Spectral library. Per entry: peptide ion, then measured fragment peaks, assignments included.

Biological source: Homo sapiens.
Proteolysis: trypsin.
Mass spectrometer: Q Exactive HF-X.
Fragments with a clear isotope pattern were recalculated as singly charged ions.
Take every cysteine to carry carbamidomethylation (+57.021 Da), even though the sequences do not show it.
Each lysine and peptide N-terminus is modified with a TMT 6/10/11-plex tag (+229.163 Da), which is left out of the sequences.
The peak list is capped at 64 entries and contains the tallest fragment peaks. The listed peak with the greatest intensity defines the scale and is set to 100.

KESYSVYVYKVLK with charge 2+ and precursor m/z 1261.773
[2521.540,100.0]
[230.170,56.5] whole tag
[2366.418,23.4]
[1935.121,21.9] b10
[376.276,18.2] y1
[587.428,16.2] b1
[2034.190,11.5] b11
[489.360,11.1] y2
[2147.274,8.0] b12
[2364.413,7.5]
[1315.730,7.4] b7
[1108.751,7.1] y5
[716.471,6.7] b2
[1414.798,6.3] b8
[173.150,6.0]
[945.687,5.4] y4
[1152.668,5.2] b6
[155.126,5.1]
[1370.882,4.9] y7
[1907.127,4.6] a10
[1053.600,4.5] b5
[156.123,4.4]
[2503.527,4.0]
[2006.196,3.8] a11
[186.153,3.6]
[1577.862,3.6] b9
[559.434,3.4] a1
[966.567,2.9] b4
[803.504,2.9] b3
[1207.819,2.9] y6
[2164.282,2.8]
[938.573,2.8] a4
[1556.982,2.8] y9
[1807.076,2.8] y11
[2349.401,2.7]
[688.477,2.7] a2
[158.136,2.6]
[313.244,2.4]
[188.160,2.4]
[176.160,2.3]
[158.130,2.3]
[1780.001,2.2]
[1124.673,2.1] a6
[175.156,1.9]
[1594.887,1.9]
[614.252,1.8]
[1879.068,1.7]
[229.167,1.7]
[1991.151,1.5]
[2347.395,1.4]
[775.509,1.4] a3
[1469.951,1.3] y8
[2292.378,1.3]
[2119.280,1.3] a12
[620.397,1.3] int(VYK)
[1025.605,1.2] a5
[1134.658,1.1] b6-H2O
[1035.588,1.0] b5-H2O
[1720.047,1.0] y10
[1287.736,1.0] a7
P(correct): 99%

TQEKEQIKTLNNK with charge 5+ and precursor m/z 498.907
[230.171,100.0] whole tag
[945.580,46.0] b4
[1254.787,43.8]
[473.330,35.3]
[1074.623,35.2] b5
[110.072,34.8]
[1203.683,34.7]
[1674.029,33.3]
[376.277,32.1] y1
[1086.697,27.1]
[1226.791,25.8]
[604.364,23.6] y3
[459.278,18.5] b2
[1757.065,18.2]
[1775.076,17.2]
[102.055,16.7] imm(E)
[490.320,16.4] y2
[386.261,15.4]
[1747.082,14.2]
[1175.686,13.6]
[1646.033,12.1]
[330.271,12.1]
[1046.629,11.3] a5
[313.246,10.1]
[1175.755,10.0] y6
[1091.650,10.0]
[1730.049,9.3]
[1158.730,8.3] y6-NH3
[331.219,8.1] b1
[1657.005,7.8]
[1517.904,7.8]
[157.126,7.5]
[348.246,7.2]
[487.309,7.2]
[1029.675,7.0]
[1363.851,5.9]
[928.555,5.8] b4-NH3
[441.303,5.6]
[1860.165,5.5]
[187.145,5.3]
[801.471,4.9] y5-NH3
[587.336,4.8] y3-NH3
[101.071,4.8] imm(Q)
[241.083,4.4]
[459.798,4.1]
[1127.554,4.1]
[1288.840,3.9] y7
[1185.672,3.6]
[592.880,3.6]
[1599.938,3.5]
[2002.202,3.5]
[240.099,3.4]
[216.145,3.4]
[911.544,3.3]
[1629.019,3.2]
[818.499,3.0] y5
[188.160,3.0]
[615.332,2.9]
[313.208,2.9]
[1316.772,2.9]
[175.120,2.9]
[1888.164,2.8]
[237.169,2.8]
[343.256,2.8]
P(correct): 99%